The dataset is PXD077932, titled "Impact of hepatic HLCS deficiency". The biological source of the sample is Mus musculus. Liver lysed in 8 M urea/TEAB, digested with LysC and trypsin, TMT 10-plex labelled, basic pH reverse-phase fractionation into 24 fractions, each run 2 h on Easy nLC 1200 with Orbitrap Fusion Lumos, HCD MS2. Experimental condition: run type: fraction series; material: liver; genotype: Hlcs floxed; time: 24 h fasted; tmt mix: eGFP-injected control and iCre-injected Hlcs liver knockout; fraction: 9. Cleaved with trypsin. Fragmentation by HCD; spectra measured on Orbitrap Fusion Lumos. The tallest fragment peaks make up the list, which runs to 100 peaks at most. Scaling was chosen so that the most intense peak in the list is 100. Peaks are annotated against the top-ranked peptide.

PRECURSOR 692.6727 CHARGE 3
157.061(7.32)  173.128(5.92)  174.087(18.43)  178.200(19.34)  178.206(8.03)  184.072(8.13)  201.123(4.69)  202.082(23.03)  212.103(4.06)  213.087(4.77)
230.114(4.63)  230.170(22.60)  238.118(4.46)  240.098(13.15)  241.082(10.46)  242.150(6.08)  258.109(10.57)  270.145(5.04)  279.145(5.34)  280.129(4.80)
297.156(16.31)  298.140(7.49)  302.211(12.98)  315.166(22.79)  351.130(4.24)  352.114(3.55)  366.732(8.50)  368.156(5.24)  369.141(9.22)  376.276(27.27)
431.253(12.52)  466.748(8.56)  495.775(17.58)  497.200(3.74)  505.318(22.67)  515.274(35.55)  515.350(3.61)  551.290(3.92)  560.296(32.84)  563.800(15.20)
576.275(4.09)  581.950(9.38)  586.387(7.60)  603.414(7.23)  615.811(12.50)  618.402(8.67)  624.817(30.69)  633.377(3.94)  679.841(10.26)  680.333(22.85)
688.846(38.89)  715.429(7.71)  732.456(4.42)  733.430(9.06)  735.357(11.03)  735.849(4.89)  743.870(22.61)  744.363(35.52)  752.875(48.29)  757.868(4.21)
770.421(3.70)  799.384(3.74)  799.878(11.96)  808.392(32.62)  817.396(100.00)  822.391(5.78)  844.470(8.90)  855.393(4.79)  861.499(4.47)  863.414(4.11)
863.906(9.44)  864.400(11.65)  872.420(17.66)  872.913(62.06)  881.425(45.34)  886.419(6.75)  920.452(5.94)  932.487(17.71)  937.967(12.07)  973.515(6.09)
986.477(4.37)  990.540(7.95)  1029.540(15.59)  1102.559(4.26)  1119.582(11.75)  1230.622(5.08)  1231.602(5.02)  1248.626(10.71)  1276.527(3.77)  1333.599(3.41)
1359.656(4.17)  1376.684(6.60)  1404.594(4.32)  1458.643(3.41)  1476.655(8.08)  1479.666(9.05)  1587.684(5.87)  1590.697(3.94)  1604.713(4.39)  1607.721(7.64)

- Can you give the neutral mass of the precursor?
  Multiplying (m/z − 1.00728) by 3 gives a neutral mass of 2074.996 Da.

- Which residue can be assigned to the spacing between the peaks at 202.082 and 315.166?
  The residue matching the gap of 113.084 is leucine or isoleucine (L/I), residue mass 113.084.

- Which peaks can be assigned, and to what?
  * 817.40 = y_11++
* 872.91 = y_12-NH3++
* 752.88 = y_10++
* 881.43 = y_12++
* 688.85 = y_9++
* 744.36 = y_10-NH3++
* 560.30 = y_7++
* 808.39 = y_11-H2O++
* 624.82 = y_8++
* 376.28 = y_1
* 202.08 = b_2
* 680.33 = y_9-NH3++
* 315.17 = b_3
* 743.87 = y_10-H2O++
* 230.17 = tag ion
* 174.09 = a_2
* 872.42 = y_12-H2O++
* 495.78 = y_6++
* 297.16 = b_3-H2O
* 240.10 = int(QE-H2O)
* 302.21 = y_3++
* 431.25 = y_5++
* 615.81 = y_8-H2O++
* 937.97 = y_13++
* 1119.58 = y_7
* 1248.63 = y_8
* 258.11 = int(QE)
* 679.84 = y_9-H2O++
* 844.47 = y_5-NH3
* 366.73 = y_4++
* 184.07 = b_2-H2O
* 990.54 = y_6
* 715.43 = y_4-NH3
* 586.39 = y_3-NH3
* 298.14 = b_3-NH3
* 603.41 = y_3
* 1376.68 = y_9
* 973.52 = y_6-NH3
* 242.15 = int(LQ)
* 173.13 = int(SL-CO)
* 1230.62 = y_8-H2O
* 1231.60 = y_8-NH3
* 201.12 = int(SL)
* 230.11 = int(QE-CO)
* 861.50 = y_5
* 732.46 = y_4
* 1102.56 = y_7-NH3
* 1359.66 = y_9-NH3
* 551.29 = y_7-H2O++
* 515.35 = y_2-NH3

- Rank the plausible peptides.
  NSLQEQQEEEEEARK[+229.1629]
Estimated confidence: 99%

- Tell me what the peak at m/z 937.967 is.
  m/z 937.967 = y_13++; the last 13 residues (LQEQQEEEEEARK), charge 2+.